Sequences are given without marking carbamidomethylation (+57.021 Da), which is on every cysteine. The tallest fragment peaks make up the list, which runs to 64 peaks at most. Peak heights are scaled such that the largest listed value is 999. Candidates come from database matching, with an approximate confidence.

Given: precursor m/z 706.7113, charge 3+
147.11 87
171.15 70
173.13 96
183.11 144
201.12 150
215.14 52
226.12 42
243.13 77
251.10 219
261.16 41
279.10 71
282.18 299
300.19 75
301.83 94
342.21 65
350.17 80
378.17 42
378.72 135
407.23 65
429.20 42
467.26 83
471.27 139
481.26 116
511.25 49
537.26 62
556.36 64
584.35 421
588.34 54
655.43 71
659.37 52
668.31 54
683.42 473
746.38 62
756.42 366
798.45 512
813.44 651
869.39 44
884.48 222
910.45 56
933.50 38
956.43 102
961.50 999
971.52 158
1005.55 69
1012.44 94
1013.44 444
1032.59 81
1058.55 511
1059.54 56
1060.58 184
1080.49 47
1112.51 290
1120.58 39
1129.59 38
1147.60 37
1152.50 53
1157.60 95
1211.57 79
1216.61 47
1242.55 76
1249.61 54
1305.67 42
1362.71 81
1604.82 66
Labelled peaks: y1 147.11 | y3++ 173.13 | int. AGP 226.12 | int. N[+0.9840]Y-CO 251.10 | int. N[+0.9840]Y 279.10 | int. SVI-H2O 282.18 | int. SVI 300.19 | b7++ 342.21 | int. YVS 350.17 | int. VN[+0.9840]Y 378.17 | y7++ 378.72 | y8++ 407.23 | b5 471.27 | b9++ 481.26 | int. PANEV 511.25 | b6 584.35 | y5 588.34 | a7 655.43 | y6 659.37 | b7 683.42 | y7 756.42 | b8 798.45 | y8 813.44 | y9 884.48 | b9 961.50 | y10 971.52 | a10 1032.59 | y11 1058.55 | b10 1060.58 | b11-H2O 1129.59 | b11 1147.60 | y12 1157.60 | b12-H2O 1216.61 | b13 1305.67 | b14 1362.71
Proposed sequence: RGASVIVN[+0.9840]YVSSAGPANEVVK - 0.99
Modifications: deamidation on N8; Chemical formula: C92H152N26O31; Calculated monoisotopic mass: 2117.1117 Da; Mass error: +0.2 ppm; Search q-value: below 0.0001; Species: Sordaria macrospora; Measured neutral mass: 2117.112 Da

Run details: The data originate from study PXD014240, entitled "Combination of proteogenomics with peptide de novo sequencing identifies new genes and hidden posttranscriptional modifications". The sample analysed here came from Sordaria macrospora. Sample details: strain: R19027 (wild type); genotype: wild type; genome: PRJNA391581; material: mycelium; time: 7 days; medium: BMM liquid medium; method: trypsin digestion, pH 8. Proteins were digested with trypsin.